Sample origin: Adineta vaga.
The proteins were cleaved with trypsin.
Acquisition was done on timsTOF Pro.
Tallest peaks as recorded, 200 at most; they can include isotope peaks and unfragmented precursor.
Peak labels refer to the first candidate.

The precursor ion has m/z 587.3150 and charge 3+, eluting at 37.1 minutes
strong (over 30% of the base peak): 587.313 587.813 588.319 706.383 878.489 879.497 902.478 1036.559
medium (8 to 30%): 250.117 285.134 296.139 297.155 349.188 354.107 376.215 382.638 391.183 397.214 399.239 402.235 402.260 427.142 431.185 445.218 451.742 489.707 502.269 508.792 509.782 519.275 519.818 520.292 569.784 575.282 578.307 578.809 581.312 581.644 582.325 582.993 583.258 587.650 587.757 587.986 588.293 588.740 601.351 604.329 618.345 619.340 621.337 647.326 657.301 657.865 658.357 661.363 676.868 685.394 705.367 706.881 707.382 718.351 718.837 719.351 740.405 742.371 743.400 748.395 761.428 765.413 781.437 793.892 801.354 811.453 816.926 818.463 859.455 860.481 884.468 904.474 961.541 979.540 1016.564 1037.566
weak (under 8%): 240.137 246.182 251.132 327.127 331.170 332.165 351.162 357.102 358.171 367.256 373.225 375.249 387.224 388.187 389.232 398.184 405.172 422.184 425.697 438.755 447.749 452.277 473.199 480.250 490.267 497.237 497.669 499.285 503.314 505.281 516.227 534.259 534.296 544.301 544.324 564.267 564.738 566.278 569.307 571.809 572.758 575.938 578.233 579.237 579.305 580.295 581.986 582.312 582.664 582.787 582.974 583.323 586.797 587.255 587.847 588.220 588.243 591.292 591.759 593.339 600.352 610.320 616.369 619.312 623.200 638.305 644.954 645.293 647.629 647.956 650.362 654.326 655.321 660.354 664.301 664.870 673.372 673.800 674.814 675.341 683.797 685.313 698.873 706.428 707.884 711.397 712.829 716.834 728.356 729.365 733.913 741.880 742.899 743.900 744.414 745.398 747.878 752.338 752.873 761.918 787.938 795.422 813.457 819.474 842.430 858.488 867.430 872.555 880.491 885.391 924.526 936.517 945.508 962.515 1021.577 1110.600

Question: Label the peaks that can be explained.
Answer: 391.183 y3, 519.275 y4, 618.345 y5, 765.413 y6, 902.478 y7, 451.742 y7++, 593.339 y10++, 657.865 y11++, 706.383 y12++, 349.188 b3, 575.282 b5, 745.398 b7, 858.488 b8, 571.809 b10++, 621.337 b11++, 685.394 b12++, 742.899 b13++, 748.395 y6-NH3, 884.468 y7-H2O, 499.285 y8-H2O++, 332.165 b3-NH3, 728.356 b7-NH3, 676.868 b12-NH3++, 581.312 prec-H2O+++, 490.267 FVKD internal, 581.644 prec-H2O+++ iso1, 706.881 y12++ iso1, 707.382 y12++ iso2, 707.884 y12++ iso3, 743.400 b13++ iso1, 743.900 b13++ iso2

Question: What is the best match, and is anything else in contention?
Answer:
  KGYPEVALHFVKDEK - 99%
Probably co-isolated: HGTPAQIFFR, charge 2, m/z 587.31; its peaks: 296.139 b3, 705.367 b7, 781.437 y6, 878.489 y7, 979.540 y8, 1036.559 y9